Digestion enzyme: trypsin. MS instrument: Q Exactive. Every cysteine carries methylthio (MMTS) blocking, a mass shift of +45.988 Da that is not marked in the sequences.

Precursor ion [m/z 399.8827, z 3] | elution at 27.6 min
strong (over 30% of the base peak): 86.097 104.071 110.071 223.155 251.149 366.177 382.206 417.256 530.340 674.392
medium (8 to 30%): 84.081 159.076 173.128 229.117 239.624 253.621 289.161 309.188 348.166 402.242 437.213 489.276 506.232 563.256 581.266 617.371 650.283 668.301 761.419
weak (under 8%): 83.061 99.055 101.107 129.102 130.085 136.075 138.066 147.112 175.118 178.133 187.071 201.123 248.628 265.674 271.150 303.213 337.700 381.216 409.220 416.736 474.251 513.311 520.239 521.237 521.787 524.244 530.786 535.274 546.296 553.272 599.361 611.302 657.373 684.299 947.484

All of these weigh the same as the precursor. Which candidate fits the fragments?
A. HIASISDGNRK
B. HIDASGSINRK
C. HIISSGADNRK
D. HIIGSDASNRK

HIDASGSINRK, labeled B. Matched b and y ion counts: 8 for A, 21 for B, 7 for C and 7 for D.

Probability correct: 0.99
Assigned peaks:
m/z 84.081: immonium K-NH3
m/z 86.097: immonium L/I
m/z 101.107: immonium K
m/z 110.071: immonium H
m/z 129.102: y1-H2O
m/z 130.085: y1-NH3
m/z 147.112: y1
m/z 159.076: AS internal
m/z 173.128: SI-CO internal
m/z 187.071: DA internal
m/z 201.123: SI internal
m/z 223.155: a2
m/z 229.117: ID internal
m/z 251.149: b2
m/z 253.621: b5-H2O 2+
m/z 265.674: y4 2+
m/z 271.150: NR internal
m/z 303.213: y2
m/z 309.188: y5 2+
m/z 337.700: y6 2+
m/z 348.166: b3-H2O
m/z 366.177: b3
m/z 381.216: y7 2+
m/z 409.220: a4
m/z 416.736: y8 2+
m/z 417.256: y3
m/z 437.213: b4
m/z 474.251: y9 2+
m/z 506.232: b5-H2O
m/z 513.311: y4-NH3
m/z 521.787: y10-H2O 2+
m/z 524.244: b5
m/z 530.340: y4
m/z 530.786: y10 2+
m/z 553.272: a6
m/z 563.256: b6-H2O
m/z 581.266: b6
m/z 599.361: y5-H2O
m/z 617.371: y5
m/z 650.283: b7-H2O
m/z 668.301: b7
m/z 674.392: y6
m/z 761.419: y7
m/z 947.484: y9